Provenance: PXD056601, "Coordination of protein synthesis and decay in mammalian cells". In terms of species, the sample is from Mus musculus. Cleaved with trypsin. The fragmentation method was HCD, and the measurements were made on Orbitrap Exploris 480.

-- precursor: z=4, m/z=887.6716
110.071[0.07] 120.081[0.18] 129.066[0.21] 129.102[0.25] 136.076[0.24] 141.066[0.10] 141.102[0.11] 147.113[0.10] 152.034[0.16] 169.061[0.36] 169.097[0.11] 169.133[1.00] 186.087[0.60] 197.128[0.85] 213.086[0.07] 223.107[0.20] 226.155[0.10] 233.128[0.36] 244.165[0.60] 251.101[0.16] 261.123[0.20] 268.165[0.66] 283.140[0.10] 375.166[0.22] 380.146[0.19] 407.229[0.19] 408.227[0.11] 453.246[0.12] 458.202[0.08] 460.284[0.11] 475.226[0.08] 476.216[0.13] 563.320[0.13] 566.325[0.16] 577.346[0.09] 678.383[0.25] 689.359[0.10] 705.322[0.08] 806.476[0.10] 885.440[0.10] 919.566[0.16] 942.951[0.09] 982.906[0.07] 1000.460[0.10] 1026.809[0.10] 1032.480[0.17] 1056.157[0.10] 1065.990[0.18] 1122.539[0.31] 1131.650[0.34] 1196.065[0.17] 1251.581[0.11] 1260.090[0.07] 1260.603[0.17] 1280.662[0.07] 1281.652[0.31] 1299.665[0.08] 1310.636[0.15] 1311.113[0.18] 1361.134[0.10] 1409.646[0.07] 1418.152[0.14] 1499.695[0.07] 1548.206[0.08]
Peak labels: imm(H) 110.071 | imm(F) 120.081 | y1-H2O 129.102 | imm(Y) 136.076 | int(AP-CO) 141.102 | y1 147.113 | b2-NH3 169.061 | int(AP) 169.097 | int(PV-CO) 169.133 | b2 186.087 | int(PV) 197.128 | int(PD) 213.086 | y2-H2O 226.155 | int(PY-CO) 233.128 | y2 244.165 | int(PY) 261.123 | int(PVA) 268.165 | b3 283.140 | int(PYN) 375.166 | y3 407.229 | b5 453.246 | y8 2+ 460.284 | int(PYNT) 476.216 | y10 2+ 566.325 | y6 678.383 | int(PYNTTQ) 705.322 | y7 806.476 | y15 2+ 885.440 | y8 919.566 | y16 2+ 942.951 | y17 2+ 1000.460 | y26 3+ 1032.480 | y27 3+ 1056.157 | y18 2+ 1065.990 | y19 2+ 1122.539 | y10 1131.650 | y20 2+ 1196.065 | y21-NH3 2+ 1251.581 | y21 2+ 1260.090 | y23 2+ 1361.134 | y24-NH3 2+ 1409.646 | y24 2+ 1418.152 | y25 2+ 1499.695 | y26 2+ 1548.206
Likeliest peptide: GQPVAPYNTTQFLMDDHDQEEPDLKTGLYPK
Posterior probability: 99%
Monoisotopic mass: 3546.6613 Da | Precursor mass error: -1.1 ppm | Matched intensity: 78% | From protein: Protein HEXIM1 (Hexim1, Q8R409) | Taxon: Mus musculus